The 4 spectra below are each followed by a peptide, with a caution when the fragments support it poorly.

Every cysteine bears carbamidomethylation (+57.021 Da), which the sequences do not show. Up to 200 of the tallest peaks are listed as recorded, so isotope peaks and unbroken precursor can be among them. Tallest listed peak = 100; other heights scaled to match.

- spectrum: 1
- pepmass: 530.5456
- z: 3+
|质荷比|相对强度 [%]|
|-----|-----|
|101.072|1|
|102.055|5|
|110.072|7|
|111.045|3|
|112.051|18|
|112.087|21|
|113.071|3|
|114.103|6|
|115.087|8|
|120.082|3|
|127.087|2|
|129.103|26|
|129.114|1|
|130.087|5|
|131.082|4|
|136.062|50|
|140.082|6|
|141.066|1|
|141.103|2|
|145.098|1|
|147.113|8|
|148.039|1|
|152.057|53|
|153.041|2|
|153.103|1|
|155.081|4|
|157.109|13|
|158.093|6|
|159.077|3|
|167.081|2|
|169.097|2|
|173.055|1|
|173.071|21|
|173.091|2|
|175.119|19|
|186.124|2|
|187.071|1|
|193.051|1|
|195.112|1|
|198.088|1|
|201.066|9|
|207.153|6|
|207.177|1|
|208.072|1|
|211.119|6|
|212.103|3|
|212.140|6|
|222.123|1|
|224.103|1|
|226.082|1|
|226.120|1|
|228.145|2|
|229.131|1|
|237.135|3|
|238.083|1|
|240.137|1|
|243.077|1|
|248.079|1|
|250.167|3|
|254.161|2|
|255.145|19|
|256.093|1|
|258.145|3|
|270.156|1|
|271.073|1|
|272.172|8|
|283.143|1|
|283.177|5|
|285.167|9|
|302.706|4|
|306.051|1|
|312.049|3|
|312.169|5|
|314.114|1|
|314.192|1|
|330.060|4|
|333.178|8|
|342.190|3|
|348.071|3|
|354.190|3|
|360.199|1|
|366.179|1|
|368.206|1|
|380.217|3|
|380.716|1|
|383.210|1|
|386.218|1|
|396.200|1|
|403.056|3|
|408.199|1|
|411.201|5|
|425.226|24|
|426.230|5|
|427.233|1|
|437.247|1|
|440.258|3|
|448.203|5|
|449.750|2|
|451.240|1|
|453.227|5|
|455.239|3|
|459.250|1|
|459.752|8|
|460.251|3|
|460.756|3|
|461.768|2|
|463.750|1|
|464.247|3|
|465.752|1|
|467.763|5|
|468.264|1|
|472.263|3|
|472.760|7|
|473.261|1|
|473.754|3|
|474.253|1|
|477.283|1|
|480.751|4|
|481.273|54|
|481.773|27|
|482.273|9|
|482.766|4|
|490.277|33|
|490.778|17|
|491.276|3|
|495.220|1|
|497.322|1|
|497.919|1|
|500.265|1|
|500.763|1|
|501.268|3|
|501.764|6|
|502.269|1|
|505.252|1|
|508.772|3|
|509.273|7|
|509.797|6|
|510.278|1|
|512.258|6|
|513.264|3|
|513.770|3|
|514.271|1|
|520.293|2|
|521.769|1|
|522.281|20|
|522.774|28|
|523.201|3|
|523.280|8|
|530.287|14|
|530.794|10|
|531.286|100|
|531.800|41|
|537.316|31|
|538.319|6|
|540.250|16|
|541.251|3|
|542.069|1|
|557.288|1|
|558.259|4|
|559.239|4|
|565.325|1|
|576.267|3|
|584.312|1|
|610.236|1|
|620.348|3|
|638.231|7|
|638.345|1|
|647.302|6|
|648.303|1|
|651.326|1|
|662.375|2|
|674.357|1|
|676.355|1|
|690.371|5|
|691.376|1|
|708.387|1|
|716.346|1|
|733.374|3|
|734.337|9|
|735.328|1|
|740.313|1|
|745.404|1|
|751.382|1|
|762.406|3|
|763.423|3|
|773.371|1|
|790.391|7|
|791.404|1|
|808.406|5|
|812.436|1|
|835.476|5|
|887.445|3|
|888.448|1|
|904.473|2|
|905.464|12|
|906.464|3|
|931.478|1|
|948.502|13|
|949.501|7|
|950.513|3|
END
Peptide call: no confident match
Precursor neutral mass: 1588.615 Da

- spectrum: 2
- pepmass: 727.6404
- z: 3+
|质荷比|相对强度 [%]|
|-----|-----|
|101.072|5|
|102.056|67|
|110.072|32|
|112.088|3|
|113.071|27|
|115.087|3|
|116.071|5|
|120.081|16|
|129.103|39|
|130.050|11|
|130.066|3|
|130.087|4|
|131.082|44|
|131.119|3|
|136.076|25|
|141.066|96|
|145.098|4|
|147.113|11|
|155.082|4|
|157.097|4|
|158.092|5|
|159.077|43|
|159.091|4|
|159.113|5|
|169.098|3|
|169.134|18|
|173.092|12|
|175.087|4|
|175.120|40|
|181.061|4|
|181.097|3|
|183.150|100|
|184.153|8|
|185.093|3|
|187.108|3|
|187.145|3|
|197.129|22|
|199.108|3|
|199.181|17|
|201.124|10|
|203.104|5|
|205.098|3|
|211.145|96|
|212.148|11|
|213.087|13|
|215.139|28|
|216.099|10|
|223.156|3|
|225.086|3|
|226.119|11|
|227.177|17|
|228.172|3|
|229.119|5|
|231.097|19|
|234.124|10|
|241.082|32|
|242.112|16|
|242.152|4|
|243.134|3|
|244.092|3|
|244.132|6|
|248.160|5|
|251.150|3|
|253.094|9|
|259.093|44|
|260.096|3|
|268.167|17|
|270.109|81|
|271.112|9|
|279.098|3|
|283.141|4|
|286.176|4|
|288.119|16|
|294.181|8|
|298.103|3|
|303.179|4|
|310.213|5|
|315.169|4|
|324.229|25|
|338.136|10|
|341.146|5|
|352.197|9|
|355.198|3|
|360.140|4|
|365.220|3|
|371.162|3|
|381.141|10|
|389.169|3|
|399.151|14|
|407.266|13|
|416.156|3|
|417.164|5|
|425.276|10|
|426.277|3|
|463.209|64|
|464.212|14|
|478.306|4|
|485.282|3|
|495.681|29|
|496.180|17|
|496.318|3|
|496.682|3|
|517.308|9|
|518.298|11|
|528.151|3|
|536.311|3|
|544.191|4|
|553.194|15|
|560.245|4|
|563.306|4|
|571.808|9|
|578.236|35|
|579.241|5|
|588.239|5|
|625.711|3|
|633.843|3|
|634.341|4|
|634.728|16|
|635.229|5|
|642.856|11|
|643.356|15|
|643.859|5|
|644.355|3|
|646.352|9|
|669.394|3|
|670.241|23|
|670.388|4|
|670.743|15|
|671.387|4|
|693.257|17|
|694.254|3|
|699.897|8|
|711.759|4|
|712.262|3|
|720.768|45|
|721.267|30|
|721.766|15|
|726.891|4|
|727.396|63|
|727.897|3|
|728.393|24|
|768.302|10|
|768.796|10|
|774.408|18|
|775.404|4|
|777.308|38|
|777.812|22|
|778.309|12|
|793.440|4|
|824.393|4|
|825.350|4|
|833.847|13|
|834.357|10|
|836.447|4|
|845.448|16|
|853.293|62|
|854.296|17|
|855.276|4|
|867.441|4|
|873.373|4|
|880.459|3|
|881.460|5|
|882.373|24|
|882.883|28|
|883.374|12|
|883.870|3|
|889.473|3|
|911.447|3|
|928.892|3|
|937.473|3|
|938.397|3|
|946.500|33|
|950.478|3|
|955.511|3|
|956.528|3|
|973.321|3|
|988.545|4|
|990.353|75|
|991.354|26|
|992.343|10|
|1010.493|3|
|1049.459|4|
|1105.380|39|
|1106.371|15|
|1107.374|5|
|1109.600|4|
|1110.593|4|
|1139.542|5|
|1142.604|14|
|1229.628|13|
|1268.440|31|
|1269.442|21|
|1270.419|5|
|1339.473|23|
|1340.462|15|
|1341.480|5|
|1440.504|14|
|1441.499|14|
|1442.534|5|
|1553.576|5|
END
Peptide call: unknown
Precursor neutral mass: 2179.899 Da

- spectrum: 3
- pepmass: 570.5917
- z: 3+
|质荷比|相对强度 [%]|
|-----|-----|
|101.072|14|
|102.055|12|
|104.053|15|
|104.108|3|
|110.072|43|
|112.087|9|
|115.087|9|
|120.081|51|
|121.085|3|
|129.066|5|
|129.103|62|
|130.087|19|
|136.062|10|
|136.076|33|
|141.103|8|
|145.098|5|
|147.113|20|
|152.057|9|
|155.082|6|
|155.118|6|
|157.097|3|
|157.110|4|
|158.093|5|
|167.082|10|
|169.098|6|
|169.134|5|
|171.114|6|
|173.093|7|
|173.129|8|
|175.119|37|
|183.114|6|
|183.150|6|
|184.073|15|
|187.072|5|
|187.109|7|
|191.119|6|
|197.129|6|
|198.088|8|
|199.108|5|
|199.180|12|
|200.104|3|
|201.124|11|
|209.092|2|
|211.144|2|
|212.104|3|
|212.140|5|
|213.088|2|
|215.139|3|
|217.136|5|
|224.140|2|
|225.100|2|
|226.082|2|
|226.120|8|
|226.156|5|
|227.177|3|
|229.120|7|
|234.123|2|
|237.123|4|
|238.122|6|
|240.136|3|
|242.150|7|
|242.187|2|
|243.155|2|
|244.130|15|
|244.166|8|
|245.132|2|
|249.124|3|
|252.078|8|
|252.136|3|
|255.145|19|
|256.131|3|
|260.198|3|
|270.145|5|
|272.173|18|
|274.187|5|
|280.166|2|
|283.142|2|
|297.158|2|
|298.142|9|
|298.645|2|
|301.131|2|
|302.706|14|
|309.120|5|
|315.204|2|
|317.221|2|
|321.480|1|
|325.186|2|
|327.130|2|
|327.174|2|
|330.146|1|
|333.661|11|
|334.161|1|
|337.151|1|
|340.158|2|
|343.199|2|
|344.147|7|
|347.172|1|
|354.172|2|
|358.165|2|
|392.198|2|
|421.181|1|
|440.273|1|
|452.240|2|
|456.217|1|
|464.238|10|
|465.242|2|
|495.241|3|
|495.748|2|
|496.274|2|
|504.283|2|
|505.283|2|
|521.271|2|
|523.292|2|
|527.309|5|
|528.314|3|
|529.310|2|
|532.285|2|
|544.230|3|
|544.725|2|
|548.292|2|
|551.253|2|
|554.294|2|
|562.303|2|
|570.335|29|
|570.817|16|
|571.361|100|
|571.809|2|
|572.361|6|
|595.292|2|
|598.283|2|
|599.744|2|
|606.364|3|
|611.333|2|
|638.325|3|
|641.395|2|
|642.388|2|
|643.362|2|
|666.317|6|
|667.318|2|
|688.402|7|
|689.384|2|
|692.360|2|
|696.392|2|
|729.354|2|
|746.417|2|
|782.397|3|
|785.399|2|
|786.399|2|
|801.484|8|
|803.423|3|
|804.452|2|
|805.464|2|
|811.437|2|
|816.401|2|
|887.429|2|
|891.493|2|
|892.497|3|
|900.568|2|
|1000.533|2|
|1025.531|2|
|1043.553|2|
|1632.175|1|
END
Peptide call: not identified
Precursor neutral mass: 1708.753 Da

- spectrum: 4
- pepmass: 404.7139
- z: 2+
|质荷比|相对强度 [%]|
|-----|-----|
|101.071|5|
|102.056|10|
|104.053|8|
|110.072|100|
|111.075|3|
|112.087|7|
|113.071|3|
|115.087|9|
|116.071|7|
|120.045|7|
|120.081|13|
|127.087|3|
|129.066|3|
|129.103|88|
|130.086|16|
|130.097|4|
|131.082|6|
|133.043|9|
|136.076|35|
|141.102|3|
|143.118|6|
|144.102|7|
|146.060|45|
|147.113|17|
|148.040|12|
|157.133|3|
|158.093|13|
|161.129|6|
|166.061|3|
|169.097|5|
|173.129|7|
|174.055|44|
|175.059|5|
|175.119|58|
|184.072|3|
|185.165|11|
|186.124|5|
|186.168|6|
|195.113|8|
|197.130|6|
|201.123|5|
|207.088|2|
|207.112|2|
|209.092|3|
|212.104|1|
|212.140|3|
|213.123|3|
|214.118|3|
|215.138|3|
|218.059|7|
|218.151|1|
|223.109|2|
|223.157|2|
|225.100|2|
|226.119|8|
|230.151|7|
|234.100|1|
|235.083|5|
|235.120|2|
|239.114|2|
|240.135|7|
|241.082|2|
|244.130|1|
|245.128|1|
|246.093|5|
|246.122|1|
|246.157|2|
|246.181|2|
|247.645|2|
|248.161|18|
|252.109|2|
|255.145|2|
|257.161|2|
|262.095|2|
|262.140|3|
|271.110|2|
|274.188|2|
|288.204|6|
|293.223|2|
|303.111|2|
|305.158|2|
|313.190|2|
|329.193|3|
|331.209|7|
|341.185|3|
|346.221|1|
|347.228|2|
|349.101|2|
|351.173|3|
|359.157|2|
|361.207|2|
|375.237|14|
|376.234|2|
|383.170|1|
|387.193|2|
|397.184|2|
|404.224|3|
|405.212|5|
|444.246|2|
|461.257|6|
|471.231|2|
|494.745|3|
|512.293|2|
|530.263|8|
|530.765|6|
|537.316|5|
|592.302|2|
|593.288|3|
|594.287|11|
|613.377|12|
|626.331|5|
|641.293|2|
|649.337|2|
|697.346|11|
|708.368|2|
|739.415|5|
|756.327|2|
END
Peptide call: not identified
Precursor neutral mass: 807.413 Da

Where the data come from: The sample analysed here came from Neurospora crassa. The protease used was trypsin. Run on Q Exactive.